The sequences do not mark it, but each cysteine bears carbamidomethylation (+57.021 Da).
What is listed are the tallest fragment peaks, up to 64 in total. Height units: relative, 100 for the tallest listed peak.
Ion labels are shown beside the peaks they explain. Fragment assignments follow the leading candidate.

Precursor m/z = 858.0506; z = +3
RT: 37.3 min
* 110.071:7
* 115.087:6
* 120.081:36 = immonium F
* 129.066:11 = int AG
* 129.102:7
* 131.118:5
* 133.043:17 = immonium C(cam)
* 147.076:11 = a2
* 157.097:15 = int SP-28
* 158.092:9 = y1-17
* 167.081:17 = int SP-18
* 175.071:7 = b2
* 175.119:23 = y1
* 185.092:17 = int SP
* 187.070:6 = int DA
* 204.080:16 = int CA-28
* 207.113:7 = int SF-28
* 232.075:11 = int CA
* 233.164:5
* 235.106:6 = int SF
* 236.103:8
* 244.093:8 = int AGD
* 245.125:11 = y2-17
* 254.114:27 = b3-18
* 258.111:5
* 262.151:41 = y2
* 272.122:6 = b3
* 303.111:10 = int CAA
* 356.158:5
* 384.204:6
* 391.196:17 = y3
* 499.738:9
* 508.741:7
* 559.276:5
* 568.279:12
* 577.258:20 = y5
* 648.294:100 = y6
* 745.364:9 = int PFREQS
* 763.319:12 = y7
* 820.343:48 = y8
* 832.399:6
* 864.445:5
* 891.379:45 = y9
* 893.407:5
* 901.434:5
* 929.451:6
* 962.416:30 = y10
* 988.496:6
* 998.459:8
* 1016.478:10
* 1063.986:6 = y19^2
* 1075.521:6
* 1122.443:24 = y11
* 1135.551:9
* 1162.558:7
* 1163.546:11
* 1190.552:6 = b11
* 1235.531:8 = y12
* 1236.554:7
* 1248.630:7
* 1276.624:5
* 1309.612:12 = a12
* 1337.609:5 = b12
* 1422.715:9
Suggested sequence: SSPSSPFREQSFLCAAGDAGEESR
Certainty: near certain, 99%
Chemical formula: C106H162N32O41S | Precursor mass error: +0.1 ppm | Intensity explained: 77% | Bond coverage: 15 of 23 | Order not shown by the fragments: P6-S11, G20-E21

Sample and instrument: Sample conditions: run type: standard. Fragment ions were generated by HCD. These are synthetic peptides, not a digest.